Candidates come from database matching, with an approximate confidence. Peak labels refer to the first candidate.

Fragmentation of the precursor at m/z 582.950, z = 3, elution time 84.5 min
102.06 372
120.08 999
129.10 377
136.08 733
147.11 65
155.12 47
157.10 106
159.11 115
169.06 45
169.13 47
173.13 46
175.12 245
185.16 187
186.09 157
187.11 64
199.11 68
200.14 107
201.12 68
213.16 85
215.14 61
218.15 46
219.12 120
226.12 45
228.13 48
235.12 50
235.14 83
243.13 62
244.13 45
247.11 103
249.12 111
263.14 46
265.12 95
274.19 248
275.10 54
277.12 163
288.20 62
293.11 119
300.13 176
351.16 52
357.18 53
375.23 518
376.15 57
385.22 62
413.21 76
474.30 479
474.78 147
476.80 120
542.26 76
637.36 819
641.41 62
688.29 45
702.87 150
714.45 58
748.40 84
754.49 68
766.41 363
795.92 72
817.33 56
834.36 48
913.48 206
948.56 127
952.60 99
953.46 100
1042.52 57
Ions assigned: 102.06 E immonium, 120.08 F immonium, 136.08 Y immonium, 159.11 internal VS-CO, 169.06 b2-NH3, 173.13 internal SL-CO, 175.12 y1, 186.09 b2, 187.11 internal VS, 200.14 internal NI-CO, 201.12 internal SL, 215.14 internal IE-CO, 228.13 internal NI, 235.14 internal YV-CO, 243.13 internal IE, 249.12 internal EF-CO, 263.14 internal YV, 265.12 internal EY-CO, 275.10 internal EY-H2O, 277.12 internal EF, 288.20 y2, 293.11 internal EY, 300.13 b3, 357.18 internal NIE, 375.23 y3, 385.22 a4, 413.21 b4, 474.30 y4, 542.26 b5, 637.36 y5, 688.29 b6-NH3, 748.40 y6-H2O, 766.41 y6, 817.33 b7-NH3, 834.36 b7, 913.48 y7, 1042.52 y8
Hits:
#1 ANNIEYEFEYVSLR (prob. 99%)
Mods: none | Calculated monoisotopic mass: 1745.8261 Da | Bond coverage: 12 of 13 | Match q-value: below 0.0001 | Protein match: GST N-terminal domain-containing protein (Mp_4g23710, A0AAF6BD26) | Protein positions: 23-36 | Measured neutral mass: 1745.828 Da

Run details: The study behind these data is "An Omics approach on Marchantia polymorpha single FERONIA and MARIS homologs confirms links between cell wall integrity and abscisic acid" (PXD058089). The sample was obtained from Marchantia polymorpha. Conditions of this sample: run type: fraction series; material: thallus with rhizoids; pooled conditions: Tak-1, Tak-2, Mpfer-1, Mpmri-1; extract: strong cation exchange fractionation; fraction: SCX fraction 8. Proteins were proteolysed with trypsin. The fragmentation method was HCD, and the measurements were made on Q Exactive Plus.